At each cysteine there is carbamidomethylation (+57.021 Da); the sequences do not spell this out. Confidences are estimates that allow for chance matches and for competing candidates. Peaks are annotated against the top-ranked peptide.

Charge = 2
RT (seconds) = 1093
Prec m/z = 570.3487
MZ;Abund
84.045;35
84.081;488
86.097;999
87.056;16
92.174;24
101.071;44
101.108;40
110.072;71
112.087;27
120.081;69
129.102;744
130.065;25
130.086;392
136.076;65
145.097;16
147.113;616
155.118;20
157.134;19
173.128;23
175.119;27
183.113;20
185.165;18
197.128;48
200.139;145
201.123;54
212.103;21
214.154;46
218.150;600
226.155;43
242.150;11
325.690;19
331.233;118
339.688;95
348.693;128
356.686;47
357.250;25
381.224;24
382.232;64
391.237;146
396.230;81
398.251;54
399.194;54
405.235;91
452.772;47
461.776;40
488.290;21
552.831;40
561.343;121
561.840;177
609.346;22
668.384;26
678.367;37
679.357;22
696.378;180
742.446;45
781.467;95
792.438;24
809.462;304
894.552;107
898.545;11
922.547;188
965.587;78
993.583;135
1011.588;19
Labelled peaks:
| m/z | ion |
|---|---|
| 147.113 | y1 +K |
| 218.150 | y2 +A |
| 331.233 | y3 +L |
| 742.446 | y7 |
| 898.545 | y8 +R |
| 242.150 | b2 +QL |
| 398.251 | b3 +R |
| 609.346 | b5 +PN |
| 696.378 | b6 +S |
| 348.693 | b6²⁺ |
| 809.462 | b7 +L |
| 405.235 | b7²⁺ |
| 922.547 | b8 +L |
| 461.776 | b8²⁺ |
| 993.583 | b9 +A |
| 129.102 | y1-H2O |
| 130.086 | y1-NH3 |
| 200.139 | y2-H2O |
| 201.123 | y2-NH3 |
| 381.224 | b3-NH3 |
| 678.367 | b6-H2O |
| 679.357 | b6-NH3 |
| 339.688 | b6-H2O²⁺ |
| 792.438 | b7-NH3 |
| 396.230 | b7-H2O²⁺ |
| 452.772 | b8-H2O²⁺ |
| 488.290 | b9-H2O²⁺ |
| 101.071 | a1 |
| 214.154 | a2 |
| 668.384 | a6 |
| 781.467 | a7 |
| 894.552 | a8 |
| 965.587 | a9 |
| 561.343 | parent-H2O²⁺ |
| 561.840 | parent-NH3²⁺ |
| 212.103 | int(PN) |
| 84.045 | immonium Q-NH3 |
| 84.081 | immonium K-NH3 |
| 86.097 | immonium L/I |
| 87.056 | immonium N |
| 101.108 | immonium K |
| 112.087 | immonium R-NH3 |
Ranking: {"QLRPNSLLAK": 0.99}
Modifications: none
Molecular formula: C50H90N16O14
Calculated mass: 1138.6822 Da
Intensity explained: 88%
Bonds covered: 7 of 9
Source protein: Large ribosomal subunit protein bL35 (rpmI, B6EN32)
Residues: 42-51
Order taken from the database: Q1-L2, P4-N5

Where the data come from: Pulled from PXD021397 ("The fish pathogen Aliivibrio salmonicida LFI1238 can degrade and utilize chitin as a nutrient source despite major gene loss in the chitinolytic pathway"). The sample is from Aliivibrio salmonicida LFI1238. Proteins were cut into peptides with trypsin. MS/MS on Q Exactive, fragmentation by HCD.